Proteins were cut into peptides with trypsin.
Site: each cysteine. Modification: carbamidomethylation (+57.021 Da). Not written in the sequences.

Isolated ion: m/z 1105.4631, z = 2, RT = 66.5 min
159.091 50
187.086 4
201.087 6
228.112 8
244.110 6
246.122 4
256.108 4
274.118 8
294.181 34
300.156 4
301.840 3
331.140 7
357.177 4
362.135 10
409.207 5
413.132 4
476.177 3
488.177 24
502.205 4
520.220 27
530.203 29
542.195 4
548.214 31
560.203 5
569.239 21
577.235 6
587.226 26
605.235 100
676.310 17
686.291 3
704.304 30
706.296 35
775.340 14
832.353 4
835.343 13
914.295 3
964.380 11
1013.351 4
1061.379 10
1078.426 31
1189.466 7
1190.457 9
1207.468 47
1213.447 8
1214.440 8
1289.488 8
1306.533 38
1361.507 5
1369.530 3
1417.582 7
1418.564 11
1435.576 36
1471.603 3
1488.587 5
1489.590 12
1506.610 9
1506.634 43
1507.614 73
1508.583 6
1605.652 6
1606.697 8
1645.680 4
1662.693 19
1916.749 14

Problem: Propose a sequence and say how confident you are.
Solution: [Gln->pyro-Glu]-QYSWGVAEVENEEHCDFK
Confidence: 99%
Other contenders: none close

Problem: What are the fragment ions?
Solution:
159.091	imm(W)
201.087	int. AE
244.110	int. WG
246.122	int. SW-CO
256.108	int. SW-H2O
274.118	int. SW
294.181	y2
300.156	int. VAE
331.140	int. SWG
357.177	int. GVAE
362.135	b3
409.207	y3
520.220	a4
530.203	b4-H2O
548.214	b4
569.239	y4
587.226	b5-H2O
605.235	b5
676.310	a6
686.291	b6-H2O
704.304	b6
706.296	y5
775.340	b7
835.343	y6
964.380	y7
1078.426	y8
1189.466	y9-H2O
1207.468	y9
1306.533	y10
1417.582	y11-H2O
1418.564	y11-NH3
1435.576	y11
1489.590	y12-NH3
1506.610	y12
1645.680	y14-NH3
1662.693	y14
1916.749	b16

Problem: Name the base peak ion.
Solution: m/z 605.235 is due to b5, that is, the first 5 residues (QYSWG), charge 1+.

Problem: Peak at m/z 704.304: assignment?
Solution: m/z 704.304 is labelled b6, which refers to the first 6 residues (QYSWGV), charge 1+.

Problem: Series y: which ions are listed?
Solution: y2, y3, y4, y5, y6, y7, y8, y9, y10, y11, y12 and y14.